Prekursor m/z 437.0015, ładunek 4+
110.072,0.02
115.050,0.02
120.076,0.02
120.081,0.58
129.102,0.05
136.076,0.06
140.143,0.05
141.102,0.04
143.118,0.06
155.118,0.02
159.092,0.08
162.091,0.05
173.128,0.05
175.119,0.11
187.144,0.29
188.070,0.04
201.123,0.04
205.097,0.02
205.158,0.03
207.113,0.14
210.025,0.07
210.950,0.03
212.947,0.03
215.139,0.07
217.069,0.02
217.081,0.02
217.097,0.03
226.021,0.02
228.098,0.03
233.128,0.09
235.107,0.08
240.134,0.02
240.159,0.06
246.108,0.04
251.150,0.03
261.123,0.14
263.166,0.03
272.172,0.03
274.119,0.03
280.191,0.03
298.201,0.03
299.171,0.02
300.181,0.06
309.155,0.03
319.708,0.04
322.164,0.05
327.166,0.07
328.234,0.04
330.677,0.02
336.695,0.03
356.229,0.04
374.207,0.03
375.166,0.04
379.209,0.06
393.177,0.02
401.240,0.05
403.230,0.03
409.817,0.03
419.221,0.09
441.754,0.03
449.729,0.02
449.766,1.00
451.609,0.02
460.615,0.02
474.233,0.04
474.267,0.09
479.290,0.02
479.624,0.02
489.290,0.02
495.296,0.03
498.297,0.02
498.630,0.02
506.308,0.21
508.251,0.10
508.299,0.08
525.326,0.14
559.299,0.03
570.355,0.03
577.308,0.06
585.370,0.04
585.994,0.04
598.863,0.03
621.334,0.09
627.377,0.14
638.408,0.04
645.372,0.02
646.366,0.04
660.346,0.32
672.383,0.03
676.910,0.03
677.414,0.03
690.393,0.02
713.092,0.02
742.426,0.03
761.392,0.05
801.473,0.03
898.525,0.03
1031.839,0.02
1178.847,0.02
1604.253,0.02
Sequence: FSGTVK[GG]LPYIPRPR [almost certain, 99%]
Modifications: a diglycine remnant of ubiquitin on K6 | Precursor error: -0.9 ppm | Intensity explained: 55% | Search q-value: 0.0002 | Organism: Phaffia rhodozyma | Order not fixed by the main ion series: F1-S2, G3-T4, P11-R12
What each peak is: 175.119 -> y1 | 272.172 -> y2 | 525.326 -> y4 | 263.166 -> y4²⁺ | 638.408 -> y5 | 319.708 -> y5²⁺ | 801.473 -> y6 | 401.240 -> y6²⁺ | 898.525 -> y7 | 449.766 -> y7²⁺ | 300.181 -> y7³⁺ | 506.308 -> y8²⁺ | 627.377 -> y9²⁺ | 676.910 -> y10²⁺ | 451.609 -> y10³⁺ | 235.107 -> b2 | 393.177 -> b4 | 508.299 -> y4-NH3 | 217.097 -> b2-H2O | 274.119 -> b3-H2O | 375.166 -> b4-H2O | 474.233 -> b5-H2O | 207.113 -> a2 | 173.128 -> int(TV-CO) | 201.123 -> int(TV) | 228.098 -> int(SGT-H2O) | 233.128 -> int(PY-CO) | 246.108 -> int(SGT) | 261.123 -> int(PY) | 328.234 -> int(K[GG]L-CO) | 356.229 -> int(K[GG]L) | 374.207 -> int(LPY) | 120.081 -> F immonium | 136.076 -> Y immonium | 677.414 -> y10²⁺ 13C

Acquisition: Sample source (organism): Phaffia rhodozyma. Sample conditions: strain: CBS 6938; genotype: wild type; material: cells; time: 12 h culture; extract: K-ε-GG ubiquitin remnant peptide enrichment. Proteins were proteolysed with trypsin. These are HCD spectra acquired on Q Exactive HF-X.